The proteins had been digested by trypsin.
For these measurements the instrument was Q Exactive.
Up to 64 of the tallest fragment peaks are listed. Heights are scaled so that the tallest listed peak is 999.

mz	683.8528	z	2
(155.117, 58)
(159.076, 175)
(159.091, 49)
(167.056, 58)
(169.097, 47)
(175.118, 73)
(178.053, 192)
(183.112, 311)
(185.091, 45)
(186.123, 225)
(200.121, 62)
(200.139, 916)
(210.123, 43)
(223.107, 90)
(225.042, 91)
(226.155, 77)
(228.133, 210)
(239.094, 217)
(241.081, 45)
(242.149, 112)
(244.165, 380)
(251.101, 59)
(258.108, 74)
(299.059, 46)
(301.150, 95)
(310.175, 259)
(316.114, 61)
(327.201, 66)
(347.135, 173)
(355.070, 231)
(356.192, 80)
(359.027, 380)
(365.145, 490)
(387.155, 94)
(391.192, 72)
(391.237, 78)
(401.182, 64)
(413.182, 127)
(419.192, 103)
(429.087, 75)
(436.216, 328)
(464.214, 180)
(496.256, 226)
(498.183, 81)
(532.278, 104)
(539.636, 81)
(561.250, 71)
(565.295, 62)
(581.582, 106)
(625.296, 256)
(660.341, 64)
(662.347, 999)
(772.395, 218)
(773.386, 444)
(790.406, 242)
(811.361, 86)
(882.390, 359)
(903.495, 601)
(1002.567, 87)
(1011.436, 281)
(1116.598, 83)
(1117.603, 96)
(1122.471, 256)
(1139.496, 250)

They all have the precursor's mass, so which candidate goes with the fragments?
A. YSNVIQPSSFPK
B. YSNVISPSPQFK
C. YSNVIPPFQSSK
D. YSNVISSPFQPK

Choice A, YSNVIQPSSFPK.

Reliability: secure, 99%
Annotation: a2 at 223.107; y2-H2O at 226.155; y2 at 244.165; b2 at 251.101; internal-SNV at 301.150; internal-NVI at 327.201; b3-H2O at 347.135; b3 at 365.145; y3 at 391.237; internal-PSSF at 419.192; a4 at 436.216; b4 at 464.214; y5 at 565.295; y6 at 662.347; y7-H2O at 772.395; y7-NH3 at 773.386; y7 at 790.406; y8 at 903.495; y9 at 1002.567; y10 at 1116.598; y10 13C at 1117.603